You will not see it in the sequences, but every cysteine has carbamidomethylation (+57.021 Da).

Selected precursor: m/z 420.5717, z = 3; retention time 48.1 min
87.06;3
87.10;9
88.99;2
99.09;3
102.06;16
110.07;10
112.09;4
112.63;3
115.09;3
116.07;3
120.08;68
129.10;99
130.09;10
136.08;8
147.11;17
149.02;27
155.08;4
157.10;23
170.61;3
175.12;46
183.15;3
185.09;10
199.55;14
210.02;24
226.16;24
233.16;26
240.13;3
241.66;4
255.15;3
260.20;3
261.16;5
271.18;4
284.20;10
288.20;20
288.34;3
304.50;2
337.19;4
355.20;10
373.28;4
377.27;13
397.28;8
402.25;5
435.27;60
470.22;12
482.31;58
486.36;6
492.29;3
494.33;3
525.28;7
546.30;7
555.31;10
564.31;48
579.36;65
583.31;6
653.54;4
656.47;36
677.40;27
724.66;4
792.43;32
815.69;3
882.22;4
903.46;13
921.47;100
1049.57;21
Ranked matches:
1. LPKEDLEFLR, probability 0.99
Chemical formula: C58H94N14O17
Theoretical neutral mass: 1258.6921 Da
Precursor mass error: +0.9 ppm
Matched intensity: 51%
Protein's organism: Schistosoma mansoni
Measured neutral mass: 1258.693 Da
Stretches of unproven order: L1-P2
Peak assignments: 175.12 is y1, 288.20 is y2, 435.27 is y3, 564.31 is y4, 677.40 is y5, 792.43 is y6, 921.47 is y7, 1049.57 is y8, 525.28 is y8++, 583.31 is b5, 271.18 is y2-NH3, 546.30 is y4-H2O, 903.46 is y7-H2O, 183.15 is a2, 555.31 is a5, 226.16 is int. PK, 233.16 is int. FL-CO, 261.16 is int. FL, 470.22 is int. PKED, 102.06 is immonium E, 112.09 is immonium R-NH3, 120.08 is immonium F
Probable co-eluting peptide: SPGILLIK/2 at m/z 420.78, with 147.11 is y1, 185.09 is b2, 260.20 is y2, 355.20 is b4, 373.28 is y3, 486.36 is y4, 656.47 is y6

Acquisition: Origin (species): Schistosoma mansoni. Protein cleavage by trypsin.